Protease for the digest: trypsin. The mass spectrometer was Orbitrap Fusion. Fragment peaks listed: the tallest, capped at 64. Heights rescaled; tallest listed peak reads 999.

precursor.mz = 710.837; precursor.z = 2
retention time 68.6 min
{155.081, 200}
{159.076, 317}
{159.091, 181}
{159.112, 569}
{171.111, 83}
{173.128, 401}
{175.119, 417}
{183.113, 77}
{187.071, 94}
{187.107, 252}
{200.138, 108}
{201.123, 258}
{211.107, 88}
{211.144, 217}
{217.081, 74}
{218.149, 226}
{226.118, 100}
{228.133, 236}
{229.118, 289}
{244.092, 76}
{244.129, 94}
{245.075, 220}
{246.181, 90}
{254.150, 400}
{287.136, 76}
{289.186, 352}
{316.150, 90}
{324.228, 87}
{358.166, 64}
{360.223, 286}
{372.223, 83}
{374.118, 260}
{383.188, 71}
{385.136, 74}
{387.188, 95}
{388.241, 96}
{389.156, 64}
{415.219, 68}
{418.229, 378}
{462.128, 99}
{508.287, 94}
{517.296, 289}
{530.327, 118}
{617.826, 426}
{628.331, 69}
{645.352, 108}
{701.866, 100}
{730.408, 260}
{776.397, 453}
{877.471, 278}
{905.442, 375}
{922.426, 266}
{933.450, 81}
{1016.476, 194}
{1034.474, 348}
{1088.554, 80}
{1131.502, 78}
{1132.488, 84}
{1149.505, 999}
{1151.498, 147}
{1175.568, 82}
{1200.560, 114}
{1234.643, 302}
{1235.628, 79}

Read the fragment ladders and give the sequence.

The uncharged mass of the precursor at m/z 710.837 (2+) is 1419.659 Da.

y fragments, read from the C-terminus, starting with one water and one proton (19.018):
y2 218.149: +199.131 = a gap that could be A + K
y3 289.186: +71.037 = A
y4 418.229: +129.043 = E
y5 517.296: +99.067 = V
y6 645.352: +128.056 = Q
y7 776.397: +131.045 = M
y8 905.442: +129.045 = E
y9 1034.474: +129.032 = E
y10 1149.505: +115.031 = D
Whole peptide (MH+) minus the last y ion: 271.16 = an unresolved gap

The b-ion series, read from the N-terminus, with a start of 1.007 (one proton):
b2 159.076: +158.069 = a gap that could be A + S, or G + T
b4 387.188: +228.112 = a gap that could be D + L/I, or E + V, or M + P
b ion 1132.488: +745.300 = an unresolved gap
Between the last b ion and the whole peptide (MH+ - H2O): 270.17 = an unresolved gap

The complement of y 1149.505 lies 113.09 from b 159.076: L/I

Reading, N- to C-terminus: [158.069]LDEEMQVEA[199.131] (unresolved stretches are given as masses). Any L could be I.

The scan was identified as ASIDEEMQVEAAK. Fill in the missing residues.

158.069 = AS (calculated 158.069)
199.131 = AK (calculated 199.132)
Whole peptide: calculated 1419.655 Da, measured 1419.659.

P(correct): 0.99
Identified fragments: 159.076 (b2); 200.138 (y2-H2O); 201.123 (y2-NH3); 218.149 (y2); 254.150 (b3-H2O); 289.186 (y3); 316.150 (int(SID)); 374.118 (int(DEE)); 387.188 (b4); 418.229 (y4); 517.296 (y5); 628.331 (y6-NH3); 645.352 (y6); 776.397 (y7); 905.442 (y8); 1016.476 (y9-H2O); 1034.474 (y9); 1131.502 (y10-H2O); 1132.488 (b10); 1149.505 (y10)
Probable co-eluting peptide: SVGGDKFAEAVGGVK (2+, m/z 710.87): 187.107 (b2); 244.129 (b3); 246.181 (y2); 360.223 (y4); 530.327 (y6); 730.408 (y8); 877.471 (y9); 1175.568 (b13); 1234.643 (y13)